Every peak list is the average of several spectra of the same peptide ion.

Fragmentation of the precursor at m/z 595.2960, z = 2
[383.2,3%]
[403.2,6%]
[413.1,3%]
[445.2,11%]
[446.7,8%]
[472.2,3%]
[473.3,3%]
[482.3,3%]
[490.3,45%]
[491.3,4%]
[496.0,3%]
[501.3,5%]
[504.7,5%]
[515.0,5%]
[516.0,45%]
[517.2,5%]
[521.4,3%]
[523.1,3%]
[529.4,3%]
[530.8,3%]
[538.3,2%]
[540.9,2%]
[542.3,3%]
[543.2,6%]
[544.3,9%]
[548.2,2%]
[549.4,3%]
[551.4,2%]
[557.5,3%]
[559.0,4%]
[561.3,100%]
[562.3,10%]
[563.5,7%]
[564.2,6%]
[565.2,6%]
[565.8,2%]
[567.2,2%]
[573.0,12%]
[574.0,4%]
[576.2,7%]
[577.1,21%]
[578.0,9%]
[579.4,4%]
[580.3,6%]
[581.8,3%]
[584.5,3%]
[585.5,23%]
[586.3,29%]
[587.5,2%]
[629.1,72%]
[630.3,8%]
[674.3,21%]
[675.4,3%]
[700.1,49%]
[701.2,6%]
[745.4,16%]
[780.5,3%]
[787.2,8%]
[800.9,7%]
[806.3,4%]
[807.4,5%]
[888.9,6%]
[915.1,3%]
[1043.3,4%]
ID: Q[Gln->pyro-Glu]DAFALASQQK
Confidence: 99%
Lower-ranked matches: none close
Calculated mass: 1188.5775 Da | Explained intensity: 66% | Bonds covered: 6 of 10 | Stretches of unproven order: Q1-F4
Peak identities:
403.2 y3
490.3 y4
561.3 y5
674.3 y6
745.4 y7
445.2 b4
516.0 b5
629.1 b6
700.1 b7
787.2 b8
1043.3 b10
472.2 y4-H2O
543.2 y5-H2O
544.3 y5-NH3
586.3 p-H2O++
491.3 y4 isotope
562.3 y5 isotope
675.4 y6 isotope
701.2 b7 isotope

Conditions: The origin of the sample is Rattus norvegicus. Fragmentation method: CID. Fragment tolerance: 0.5 m/z.